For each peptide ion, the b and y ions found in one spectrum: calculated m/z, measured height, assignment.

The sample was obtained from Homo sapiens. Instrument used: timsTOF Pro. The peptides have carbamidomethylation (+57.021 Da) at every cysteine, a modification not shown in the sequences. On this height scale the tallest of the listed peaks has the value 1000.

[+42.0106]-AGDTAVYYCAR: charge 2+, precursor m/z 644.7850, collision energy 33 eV
picco 387.151: 592 = b4, picco 406.187: 480 = y3, picco 458.188: 625 = b5, picco 569.250: 428 = y4, picco 732.313: 651 = y5, picco 831.382: 441 = y6,
picco 883.383: 1000 = b8, picco 902.419: 329 = y7

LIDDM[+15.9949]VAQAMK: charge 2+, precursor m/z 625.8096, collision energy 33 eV
picco 227.175: 639 = b2, picco 278.153: 646 = y2, picco 342.202: 424 = b3, picco 457.229: 708 = b4, picco 477.249: 764 = y4, picco 548.286: 729 = y5,
picco 604.265: 681 = b5, picco 647.354: 139 = y6, picco 703.333: 549 = b6, picco 774.370: 792 = b7, picco 794.390: 361 = y7, picco 909.417: 653 = y8,
picco 1024.444: 1000 = y9, picco 1137.528: 285 = y10

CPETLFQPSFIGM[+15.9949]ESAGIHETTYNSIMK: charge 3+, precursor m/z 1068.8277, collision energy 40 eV
picco 278.153: 761 = y2, picco 488.181: 675 = b4, picco 601.265: 405 = b5, picco 697.343: 1000 = y12²⁺, picco 748.333: 644 = b6, picco 755.376: 583 = y6,
picco 876.392: 564 = b7, picco 942.927: 405 = y17²⁺, picco 957.471: 55 = y8, picco 999.469: 356 = y18²⁺, picco 1165.046: 276 = y21²⁺, picco 1225.554: 110 = b22²⁺,
picco 1229.075: 429 = y22²⁺, picco 1302.609: 828 = y23²⁺, picco 1359.151: 129 = y24²⁺